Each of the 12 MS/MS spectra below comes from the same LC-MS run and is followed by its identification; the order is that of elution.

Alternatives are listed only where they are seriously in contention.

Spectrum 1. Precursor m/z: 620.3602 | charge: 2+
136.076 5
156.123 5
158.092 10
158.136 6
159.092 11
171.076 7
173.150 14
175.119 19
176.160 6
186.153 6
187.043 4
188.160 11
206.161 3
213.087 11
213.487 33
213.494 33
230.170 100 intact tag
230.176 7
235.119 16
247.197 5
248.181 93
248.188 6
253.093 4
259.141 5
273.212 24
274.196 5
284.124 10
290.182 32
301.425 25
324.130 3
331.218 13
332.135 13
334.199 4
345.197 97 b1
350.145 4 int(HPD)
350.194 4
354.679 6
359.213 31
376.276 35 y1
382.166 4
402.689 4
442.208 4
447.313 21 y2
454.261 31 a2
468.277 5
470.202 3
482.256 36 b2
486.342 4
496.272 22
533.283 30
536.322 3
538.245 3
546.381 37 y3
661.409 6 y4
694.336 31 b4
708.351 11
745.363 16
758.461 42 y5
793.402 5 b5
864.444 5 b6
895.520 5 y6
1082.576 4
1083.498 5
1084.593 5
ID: [TMT6plex]-DHPDVAK[TMT6plex]
Posterior probability: 0.99

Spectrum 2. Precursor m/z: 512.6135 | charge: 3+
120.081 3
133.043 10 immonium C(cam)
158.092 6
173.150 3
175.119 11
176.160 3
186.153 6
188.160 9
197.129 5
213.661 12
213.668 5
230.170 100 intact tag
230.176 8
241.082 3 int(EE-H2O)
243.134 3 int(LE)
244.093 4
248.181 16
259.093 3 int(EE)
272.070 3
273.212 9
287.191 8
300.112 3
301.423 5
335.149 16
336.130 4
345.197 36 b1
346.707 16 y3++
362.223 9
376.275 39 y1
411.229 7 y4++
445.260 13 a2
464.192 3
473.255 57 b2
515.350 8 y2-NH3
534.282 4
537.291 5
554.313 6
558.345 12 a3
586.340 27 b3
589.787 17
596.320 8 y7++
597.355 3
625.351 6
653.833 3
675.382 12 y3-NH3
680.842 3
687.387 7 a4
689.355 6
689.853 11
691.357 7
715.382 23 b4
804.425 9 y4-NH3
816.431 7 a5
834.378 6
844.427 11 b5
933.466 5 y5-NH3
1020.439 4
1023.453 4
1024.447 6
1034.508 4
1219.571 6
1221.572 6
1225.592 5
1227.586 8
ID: [TMT6plex]-DQLEEC[Carbamidomethyl]RK[TMT6plex]
Posterior probability: 0.99

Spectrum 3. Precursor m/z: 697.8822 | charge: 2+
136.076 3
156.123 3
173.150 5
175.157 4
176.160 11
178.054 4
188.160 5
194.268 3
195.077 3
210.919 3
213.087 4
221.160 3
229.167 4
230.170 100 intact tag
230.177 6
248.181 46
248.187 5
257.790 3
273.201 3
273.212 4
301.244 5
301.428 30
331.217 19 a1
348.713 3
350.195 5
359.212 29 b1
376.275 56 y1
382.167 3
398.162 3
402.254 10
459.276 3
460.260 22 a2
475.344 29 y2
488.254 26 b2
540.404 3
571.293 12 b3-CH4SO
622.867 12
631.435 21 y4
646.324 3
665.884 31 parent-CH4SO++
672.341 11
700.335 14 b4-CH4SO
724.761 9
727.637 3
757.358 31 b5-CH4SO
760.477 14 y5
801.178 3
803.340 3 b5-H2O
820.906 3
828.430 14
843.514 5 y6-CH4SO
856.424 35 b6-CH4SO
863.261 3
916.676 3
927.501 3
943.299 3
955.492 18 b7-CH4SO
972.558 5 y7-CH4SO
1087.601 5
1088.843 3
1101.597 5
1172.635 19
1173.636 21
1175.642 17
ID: [TMT6plex]-EEM[Oxidation]EGVVK[TMT6plex]
Posterior probability: 0.99

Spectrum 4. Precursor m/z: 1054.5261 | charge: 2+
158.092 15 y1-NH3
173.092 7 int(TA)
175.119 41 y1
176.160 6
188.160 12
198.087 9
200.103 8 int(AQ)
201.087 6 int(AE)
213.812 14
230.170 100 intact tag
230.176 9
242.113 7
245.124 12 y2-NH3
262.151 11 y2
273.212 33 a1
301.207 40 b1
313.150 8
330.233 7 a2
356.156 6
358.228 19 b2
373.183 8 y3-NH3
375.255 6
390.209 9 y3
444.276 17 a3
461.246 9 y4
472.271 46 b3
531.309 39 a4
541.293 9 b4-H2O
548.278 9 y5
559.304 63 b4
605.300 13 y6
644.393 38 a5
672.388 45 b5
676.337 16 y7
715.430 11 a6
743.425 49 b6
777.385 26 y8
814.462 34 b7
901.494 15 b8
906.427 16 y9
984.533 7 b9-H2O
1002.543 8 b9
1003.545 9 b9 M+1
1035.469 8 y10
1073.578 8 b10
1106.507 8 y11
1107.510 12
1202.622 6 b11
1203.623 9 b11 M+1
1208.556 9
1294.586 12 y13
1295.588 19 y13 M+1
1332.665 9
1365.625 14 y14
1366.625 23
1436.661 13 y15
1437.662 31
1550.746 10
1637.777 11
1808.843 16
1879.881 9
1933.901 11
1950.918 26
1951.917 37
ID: [TMT6plex]-AGNSLAASTAEETAGSAQSR
Posterior probability: 0.99

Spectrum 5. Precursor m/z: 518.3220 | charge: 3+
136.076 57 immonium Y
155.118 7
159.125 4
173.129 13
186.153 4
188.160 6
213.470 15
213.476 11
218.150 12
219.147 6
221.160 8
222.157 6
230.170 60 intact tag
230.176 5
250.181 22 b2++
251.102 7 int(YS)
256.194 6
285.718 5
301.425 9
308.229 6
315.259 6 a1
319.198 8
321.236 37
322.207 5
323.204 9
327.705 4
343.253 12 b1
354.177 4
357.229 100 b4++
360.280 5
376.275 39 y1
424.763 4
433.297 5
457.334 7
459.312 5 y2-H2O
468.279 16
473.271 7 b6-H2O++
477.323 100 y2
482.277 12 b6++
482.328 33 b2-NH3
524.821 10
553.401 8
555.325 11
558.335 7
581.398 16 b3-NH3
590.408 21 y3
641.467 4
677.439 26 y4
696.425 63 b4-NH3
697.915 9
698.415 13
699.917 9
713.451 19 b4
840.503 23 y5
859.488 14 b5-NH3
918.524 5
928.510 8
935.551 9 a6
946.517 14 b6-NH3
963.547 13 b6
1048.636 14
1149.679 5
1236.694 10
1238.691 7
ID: [TMT6plex]-IRVDYSITK[TMT6plex]
Posterior probability: 0.99

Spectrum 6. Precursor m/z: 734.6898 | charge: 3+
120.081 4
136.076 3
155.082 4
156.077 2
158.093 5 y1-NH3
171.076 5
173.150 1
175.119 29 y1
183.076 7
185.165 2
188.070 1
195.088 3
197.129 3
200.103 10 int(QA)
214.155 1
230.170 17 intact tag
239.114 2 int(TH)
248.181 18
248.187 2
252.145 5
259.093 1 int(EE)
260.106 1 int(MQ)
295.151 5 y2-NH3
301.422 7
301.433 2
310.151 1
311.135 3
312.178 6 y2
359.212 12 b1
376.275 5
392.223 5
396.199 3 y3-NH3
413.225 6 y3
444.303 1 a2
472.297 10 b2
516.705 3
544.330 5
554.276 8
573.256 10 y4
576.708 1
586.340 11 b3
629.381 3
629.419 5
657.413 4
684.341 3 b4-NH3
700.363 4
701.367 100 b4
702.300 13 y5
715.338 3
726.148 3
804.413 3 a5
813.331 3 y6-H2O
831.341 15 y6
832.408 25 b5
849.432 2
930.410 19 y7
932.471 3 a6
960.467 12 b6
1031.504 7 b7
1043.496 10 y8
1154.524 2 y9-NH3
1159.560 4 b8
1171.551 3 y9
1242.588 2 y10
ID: [TMT6plex]-ELNDMQAQLVEEC[Carbamidomethyl]THR
Posterior probability: 0.99

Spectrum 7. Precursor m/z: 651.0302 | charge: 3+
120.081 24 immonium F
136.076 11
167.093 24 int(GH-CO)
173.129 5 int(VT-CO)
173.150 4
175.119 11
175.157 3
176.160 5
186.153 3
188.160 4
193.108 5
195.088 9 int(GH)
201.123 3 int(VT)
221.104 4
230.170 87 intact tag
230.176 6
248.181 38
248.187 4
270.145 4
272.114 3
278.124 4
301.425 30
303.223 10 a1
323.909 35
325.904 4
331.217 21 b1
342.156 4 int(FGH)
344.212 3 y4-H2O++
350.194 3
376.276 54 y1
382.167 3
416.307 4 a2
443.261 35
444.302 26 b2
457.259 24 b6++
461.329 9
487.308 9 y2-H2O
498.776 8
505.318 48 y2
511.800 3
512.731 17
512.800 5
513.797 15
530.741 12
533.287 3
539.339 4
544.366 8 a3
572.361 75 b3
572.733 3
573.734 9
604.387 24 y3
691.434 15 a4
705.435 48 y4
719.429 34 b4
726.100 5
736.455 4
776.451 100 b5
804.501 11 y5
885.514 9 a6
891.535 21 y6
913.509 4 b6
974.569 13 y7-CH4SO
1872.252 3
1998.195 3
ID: [TMT6plex]-TLQFGHM[Oxidation]SVTVEK[TMT6plex]
Posterior probability: 0.99

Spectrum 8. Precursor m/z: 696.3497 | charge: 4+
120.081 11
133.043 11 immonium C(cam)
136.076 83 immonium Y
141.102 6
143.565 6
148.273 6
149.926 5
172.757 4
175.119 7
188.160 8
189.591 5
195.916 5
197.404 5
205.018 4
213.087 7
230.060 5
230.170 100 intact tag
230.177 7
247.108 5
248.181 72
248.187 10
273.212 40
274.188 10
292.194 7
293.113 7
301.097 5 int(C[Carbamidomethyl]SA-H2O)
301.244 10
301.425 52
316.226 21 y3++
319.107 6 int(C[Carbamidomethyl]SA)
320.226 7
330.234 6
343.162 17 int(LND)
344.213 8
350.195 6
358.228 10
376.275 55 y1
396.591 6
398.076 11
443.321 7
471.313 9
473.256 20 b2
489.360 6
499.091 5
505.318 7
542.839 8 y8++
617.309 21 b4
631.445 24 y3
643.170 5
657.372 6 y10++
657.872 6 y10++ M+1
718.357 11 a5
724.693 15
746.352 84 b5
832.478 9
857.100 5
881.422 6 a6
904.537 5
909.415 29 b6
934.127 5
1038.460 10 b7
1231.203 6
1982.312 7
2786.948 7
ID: [TMT6plex]-DQSGEYEC[Carbamidomethyl]SALNDVAAPDVRK[TMT6plex]
Posterior probability: 0.90

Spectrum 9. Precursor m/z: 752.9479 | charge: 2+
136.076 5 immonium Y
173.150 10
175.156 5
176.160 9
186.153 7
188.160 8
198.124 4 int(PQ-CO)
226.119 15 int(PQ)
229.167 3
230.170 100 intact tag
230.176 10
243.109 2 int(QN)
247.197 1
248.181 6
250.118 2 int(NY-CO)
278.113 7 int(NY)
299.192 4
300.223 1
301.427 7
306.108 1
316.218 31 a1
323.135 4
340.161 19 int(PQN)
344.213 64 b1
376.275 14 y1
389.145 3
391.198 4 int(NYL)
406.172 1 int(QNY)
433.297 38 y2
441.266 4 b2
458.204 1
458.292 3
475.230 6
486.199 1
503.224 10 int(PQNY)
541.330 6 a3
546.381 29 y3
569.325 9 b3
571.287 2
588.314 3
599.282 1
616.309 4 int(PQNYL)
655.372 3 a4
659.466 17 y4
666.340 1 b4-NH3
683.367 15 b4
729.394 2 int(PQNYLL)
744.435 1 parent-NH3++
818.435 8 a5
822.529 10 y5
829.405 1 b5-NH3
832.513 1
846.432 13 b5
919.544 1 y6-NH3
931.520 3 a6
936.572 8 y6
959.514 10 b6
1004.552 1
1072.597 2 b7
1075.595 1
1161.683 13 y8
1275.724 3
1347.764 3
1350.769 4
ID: [TMT6plex]-NPQNYLLGK[TMT6plex]
Posterior probability: 0.99

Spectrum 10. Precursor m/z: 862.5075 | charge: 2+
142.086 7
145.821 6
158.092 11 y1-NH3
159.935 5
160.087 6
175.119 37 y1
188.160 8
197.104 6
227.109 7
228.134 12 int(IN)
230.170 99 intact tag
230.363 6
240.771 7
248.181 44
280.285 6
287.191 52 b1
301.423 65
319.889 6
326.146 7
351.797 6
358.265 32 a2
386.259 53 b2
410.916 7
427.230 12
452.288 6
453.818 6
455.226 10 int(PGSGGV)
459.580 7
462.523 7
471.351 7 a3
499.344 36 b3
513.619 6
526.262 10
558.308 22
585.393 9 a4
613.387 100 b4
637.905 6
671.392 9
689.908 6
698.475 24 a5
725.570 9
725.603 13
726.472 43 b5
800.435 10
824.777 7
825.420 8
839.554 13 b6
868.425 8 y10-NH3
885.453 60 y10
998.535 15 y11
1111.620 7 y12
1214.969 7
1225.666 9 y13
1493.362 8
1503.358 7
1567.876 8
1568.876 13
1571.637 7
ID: [TMT6plex]-GVINIIPGSGGVAGQR
Posterior probability: 0.90

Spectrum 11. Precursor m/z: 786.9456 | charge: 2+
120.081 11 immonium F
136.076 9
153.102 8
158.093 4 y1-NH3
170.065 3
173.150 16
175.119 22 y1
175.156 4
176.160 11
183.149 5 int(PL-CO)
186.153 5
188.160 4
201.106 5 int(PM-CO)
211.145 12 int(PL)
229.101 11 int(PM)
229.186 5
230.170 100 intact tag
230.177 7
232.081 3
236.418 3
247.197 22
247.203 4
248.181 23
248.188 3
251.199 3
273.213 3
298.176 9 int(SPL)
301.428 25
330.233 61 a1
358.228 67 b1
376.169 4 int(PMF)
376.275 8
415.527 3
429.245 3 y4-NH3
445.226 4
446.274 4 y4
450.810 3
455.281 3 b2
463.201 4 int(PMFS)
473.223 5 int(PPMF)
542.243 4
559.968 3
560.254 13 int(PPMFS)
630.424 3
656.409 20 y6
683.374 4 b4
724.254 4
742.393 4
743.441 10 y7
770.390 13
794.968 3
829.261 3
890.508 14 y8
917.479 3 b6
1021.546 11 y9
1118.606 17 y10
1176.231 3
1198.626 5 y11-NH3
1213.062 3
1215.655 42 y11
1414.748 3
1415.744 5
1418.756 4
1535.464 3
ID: [TMT6plex]-QPPMFSPLISAR
Posterior probability: 0.99

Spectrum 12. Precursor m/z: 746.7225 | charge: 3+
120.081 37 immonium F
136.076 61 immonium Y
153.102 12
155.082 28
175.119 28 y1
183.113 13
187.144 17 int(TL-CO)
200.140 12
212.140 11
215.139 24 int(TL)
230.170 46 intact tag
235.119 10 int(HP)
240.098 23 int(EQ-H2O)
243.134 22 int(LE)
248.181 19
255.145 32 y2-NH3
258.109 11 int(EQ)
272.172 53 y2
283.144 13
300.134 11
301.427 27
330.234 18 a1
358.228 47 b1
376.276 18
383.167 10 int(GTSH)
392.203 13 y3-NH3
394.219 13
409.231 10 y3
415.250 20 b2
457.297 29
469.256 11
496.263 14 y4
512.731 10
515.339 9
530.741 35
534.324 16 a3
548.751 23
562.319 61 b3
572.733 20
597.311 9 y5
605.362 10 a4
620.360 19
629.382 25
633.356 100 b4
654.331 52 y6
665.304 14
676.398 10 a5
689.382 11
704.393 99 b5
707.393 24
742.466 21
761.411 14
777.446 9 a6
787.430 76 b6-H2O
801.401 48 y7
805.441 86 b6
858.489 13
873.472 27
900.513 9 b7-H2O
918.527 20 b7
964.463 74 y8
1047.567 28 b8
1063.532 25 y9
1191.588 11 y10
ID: [TMT6plex]-QGFAATLEQVYFGTSHPR
Posterior probability: 0.99

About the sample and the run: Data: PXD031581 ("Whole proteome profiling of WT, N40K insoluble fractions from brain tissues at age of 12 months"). The material is from Mus musculus. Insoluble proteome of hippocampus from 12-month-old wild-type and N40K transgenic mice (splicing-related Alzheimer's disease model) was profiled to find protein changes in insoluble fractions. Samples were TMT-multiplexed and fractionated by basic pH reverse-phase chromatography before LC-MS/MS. Experimental condition: run type: fraction series; material: hippocampus; time: 12 months of age; extract: RIPA-insoluble fraction (8 M urea, 2% SDS); tmt mix: wild type and N40K transgenic; fraction: 25. For digestion, trypsin was used. Fragmentation: HCD; instrument: Q Exactive HF.